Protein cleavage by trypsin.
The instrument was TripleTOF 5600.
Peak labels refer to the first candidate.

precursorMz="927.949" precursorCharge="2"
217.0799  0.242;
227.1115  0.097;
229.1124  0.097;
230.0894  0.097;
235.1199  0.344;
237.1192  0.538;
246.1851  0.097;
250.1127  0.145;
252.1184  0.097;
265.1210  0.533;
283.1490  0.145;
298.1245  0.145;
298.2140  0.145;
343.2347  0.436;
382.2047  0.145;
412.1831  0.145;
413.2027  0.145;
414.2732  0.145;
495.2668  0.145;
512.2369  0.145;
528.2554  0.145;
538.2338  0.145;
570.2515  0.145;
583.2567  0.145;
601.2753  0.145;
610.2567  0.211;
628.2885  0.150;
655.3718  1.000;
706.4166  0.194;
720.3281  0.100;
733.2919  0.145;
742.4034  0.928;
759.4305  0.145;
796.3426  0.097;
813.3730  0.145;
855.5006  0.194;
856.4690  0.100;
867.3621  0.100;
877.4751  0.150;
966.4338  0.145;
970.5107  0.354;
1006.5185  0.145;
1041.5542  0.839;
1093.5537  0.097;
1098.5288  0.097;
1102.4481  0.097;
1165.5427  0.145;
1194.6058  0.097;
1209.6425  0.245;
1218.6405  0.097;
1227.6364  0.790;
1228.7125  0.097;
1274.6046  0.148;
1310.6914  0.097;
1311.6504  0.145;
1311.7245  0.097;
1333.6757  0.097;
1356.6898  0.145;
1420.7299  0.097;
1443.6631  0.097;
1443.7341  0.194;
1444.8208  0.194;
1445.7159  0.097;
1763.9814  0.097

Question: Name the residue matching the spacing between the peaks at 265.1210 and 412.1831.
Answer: Observed difference: 147.0621. Matching residue: phenylalanine (F). Residue mass: 147.0684.

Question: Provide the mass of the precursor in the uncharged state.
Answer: It is 1853.883 Da, since (m/z − 1.00728) × 2 gives that value.

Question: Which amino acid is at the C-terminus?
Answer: Lysine, symbol K.

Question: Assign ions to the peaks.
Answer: 246.1851 (y2), 343.2347 (y3), 414.2732 (y4), 655.3718 (y7), 742.4034 (y8), 855.5006 (y9), 970.5107 (y10), 1041.5542 (y11), 1227.6364 (y12), 1356.6898 (y13), 1443.7341 (y14), 265.1210 (b2), 412.1831 (b3), 1209.6425 (y12-H2O), 610.2567 (b5-H2O), 796.3426 (b6-H2O), 867.3621 (b7-H2O), 237.1192 (a2), 413.2027 (DLSP internal)

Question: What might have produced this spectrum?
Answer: {"TYFSEWADLSPGSAPVK": 0.99}

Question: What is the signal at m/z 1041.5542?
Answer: You are looking at y11 at m/z 1041.5542, which corresponds to the last 11 residues (ADLSPGSAPVK), charge 1+.

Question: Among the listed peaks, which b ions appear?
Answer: b2 and b3.

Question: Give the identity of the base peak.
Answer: m/z 655.3718 corresponds to y7, i.e. the last 7 residues (PGSAPVK), charge 1+.

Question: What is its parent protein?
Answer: Globin domain-containing protein (GSONMT00008810001, A0A060YJC7), residues 42 to 58; the same sequence is also encoded elsewhere (other genes: 1).